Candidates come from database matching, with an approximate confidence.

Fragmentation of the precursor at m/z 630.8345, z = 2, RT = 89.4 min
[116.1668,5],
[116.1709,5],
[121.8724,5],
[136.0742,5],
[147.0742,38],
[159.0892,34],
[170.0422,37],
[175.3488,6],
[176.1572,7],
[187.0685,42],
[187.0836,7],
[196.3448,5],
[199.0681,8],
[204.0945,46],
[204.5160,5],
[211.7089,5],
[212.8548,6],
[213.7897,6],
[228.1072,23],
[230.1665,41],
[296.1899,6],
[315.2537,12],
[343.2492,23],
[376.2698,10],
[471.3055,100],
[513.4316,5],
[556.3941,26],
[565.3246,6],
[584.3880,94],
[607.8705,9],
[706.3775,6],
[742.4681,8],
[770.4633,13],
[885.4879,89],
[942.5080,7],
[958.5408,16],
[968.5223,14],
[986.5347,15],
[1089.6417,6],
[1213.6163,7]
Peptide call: [TMT6plex]-LQIWDTAGQ
Reliability: 80%
Competing matches: [TMT6plex]-LQLWDTAGQ - 10%; [TMT6plex]-IQLWDTAGQ - 5%
Peak identities for the first candidate: 147.0742 y1, 204.0945 y2, 343.2492 b1, 471.3055 b2, 584.3880 b3, 770.4633 b4, 885.4879 b5, 986.5347 b6, 187.0685 y2-NH3, 968.5223 b6-H2O, 315.2537 a1, 556.3941 a3, 742.4681 a4, 958.5408 a6, 159.0892 Imm-W, 230.1665 whole tag

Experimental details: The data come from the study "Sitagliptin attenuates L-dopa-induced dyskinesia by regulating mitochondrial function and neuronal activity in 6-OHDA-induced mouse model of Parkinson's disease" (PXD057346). Biological source: Mus musculus. Conditions of this sample: run type: fraction series; material: striatum; mixed conditions: vehicle + L-dopa and sitagliptin + L-dopa; fraction: fraction 03. The protein sample was treated with trypsin for digestion. MS instrument: Orbitrap Exploris 240 | fragmentation: HCD.